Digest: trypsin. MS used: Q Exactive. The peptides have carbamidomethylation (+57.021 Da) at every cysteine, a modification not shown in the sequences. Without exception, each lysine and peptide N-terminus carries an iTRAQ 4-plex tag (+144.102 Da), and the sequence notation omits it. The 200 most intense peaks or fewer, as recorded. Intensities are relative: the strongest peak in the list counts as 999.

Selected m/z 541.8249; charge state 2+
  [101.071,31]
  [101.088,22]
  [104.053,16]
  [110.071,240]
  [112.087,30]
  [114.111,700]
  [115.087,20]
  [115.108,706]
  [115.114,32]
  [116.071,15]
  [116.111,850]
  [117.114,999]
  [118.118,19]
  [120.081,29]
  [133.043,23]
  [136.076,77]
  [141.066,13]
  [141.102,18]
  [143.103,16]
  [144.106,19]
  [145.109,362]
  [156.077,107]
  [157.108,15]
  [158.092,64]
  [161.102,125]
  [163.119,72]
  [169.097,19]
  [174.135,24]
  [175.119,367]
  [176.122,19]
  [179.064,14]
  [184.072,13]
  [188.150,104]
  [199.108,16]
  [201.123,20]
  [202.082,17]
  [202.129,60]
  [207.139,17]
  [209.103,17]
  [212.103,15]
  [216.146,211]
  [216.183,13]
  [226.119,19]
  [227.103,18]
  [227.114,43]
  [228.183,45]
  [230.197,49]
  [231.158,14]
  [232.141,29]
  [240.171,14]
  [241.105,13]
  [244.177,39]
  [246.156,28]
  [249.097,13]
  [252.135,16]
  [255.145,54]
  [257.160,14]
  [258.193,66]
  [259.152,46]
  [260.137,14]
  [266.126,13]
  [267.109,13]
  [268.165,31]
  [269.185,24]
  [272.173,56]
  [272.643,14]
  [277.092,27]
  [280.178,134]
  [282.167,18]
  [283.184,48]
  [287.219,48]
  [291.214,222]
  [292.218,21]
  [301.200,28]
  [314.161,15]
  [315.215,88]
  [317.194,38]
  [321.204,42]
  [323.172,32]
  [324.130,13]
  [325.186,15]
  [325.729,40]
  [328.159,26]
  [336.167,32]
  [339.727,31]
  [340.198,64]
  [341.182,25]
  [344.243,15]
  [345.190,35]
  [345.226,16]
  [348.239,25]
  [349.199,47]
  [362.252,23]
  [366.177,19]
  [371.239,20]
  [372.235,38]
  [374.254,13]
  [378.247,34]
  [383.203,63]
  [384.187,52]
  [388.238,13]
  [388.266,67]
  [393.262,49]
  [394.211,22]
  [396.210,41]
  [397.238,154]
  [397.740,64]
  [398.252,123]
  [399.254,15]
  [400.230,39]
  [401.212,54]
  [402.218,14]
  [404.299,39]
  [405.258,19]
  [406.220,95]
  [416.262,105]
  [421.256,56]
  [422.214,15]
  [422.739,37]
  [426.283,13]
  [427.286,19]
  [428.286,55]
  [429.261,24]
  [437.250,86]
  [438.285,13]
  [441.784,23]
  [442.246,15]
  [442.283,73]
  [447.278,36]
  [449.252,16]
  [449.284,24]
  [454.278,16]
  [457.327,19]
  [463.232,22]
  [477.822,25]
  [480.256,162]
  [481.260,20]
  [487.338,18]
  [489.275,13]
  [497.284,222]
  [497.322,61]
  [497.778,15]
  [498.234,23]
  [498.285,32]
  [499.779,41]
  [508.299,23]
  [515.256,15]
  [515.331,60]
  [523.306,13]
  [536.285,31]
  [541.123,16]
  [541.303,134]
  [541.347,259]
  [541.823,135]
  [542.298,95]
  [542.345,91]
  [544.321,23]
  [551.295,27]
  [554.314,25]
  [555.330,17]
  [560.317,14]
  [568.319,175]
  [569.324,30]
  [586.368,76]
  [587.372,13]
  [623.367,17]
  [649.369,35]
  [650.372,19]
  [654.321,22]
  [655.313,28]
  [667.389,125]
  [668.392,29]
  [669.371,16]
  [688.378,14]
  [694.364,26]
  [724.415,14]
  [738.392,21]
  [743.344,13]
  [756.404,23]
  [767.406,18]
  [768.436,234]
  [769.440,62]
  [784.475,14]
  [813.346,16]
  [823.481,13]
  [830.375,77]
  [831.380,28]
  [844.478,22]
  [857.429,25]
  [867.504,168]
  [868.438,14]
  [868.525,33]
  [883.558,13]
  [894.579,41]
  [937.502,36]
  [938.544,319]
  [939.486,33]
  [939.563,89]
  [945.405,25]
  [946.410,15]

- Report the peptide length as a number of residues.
  It contains 10 residues.

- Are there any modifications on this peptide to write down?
  No, none to report.

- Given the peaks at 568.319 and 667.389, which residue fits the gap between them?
  The two peaks differ by 99.070; this matches valine (V), residue mass 99.068.

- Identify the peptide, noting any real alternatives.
  * AVTVAPPGAR (0.99)

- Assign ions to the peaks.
  117.11 reporter ion, 116.11 reporter ion, 115.11 reporter ion, 114.11 reporter ion, 175.12 y1, 145.11 tag ion, 768.44 y8, 497.28 y5, 216.15 b1, 568.32 y6, 867.50 y9, 480.26 y5-NH3, 541.82 precursor²⁺, 667.39 y7, 398.25 b3-H2O, 416.26 b3, 188.15 a1, 315.22 b2, 586.37 b5, 388.27 a3, 158.09 y1-NH3, 383.20 y4-NH3, 769.44 y8 isotope, 497.32 b4-H2O, 515.33 b4, 287.22 a2, 400.23 y4, 323.17 internal APPG, 115.11 reporter ion, 268.17 internal VAP, 569.32 y6 isotope, 112.09 Imm-R-NH3, 668.39 y7 isotope, 246.16 y2, 551.30 y6-NH3, 481.26 y5-NH3 isotope, 118.12 reporter ion isotope, 226.12 internal PGA, 176.12 y1 isotope, 487.34 a4, 252.14 internal PPG, 157.11 y1-H2O, 399.25 b3-H2O isotope, 587.37 b5 isotope

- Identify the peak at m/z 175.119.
  m/z 175.119 is identified as y1, representing the last residue (R), charge 1+.

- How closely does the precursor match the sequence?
  The m/z calculates to 541.8256, so the error is -1.2 ppm.

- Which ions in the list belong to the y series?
  y1, y2, y4, y5, y6, y7, y8 and y9.

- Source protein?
  Heterogeneous nuclear ribonucleoprotein U (Hnrnpu, Q8VEK3), residues 190 to 199.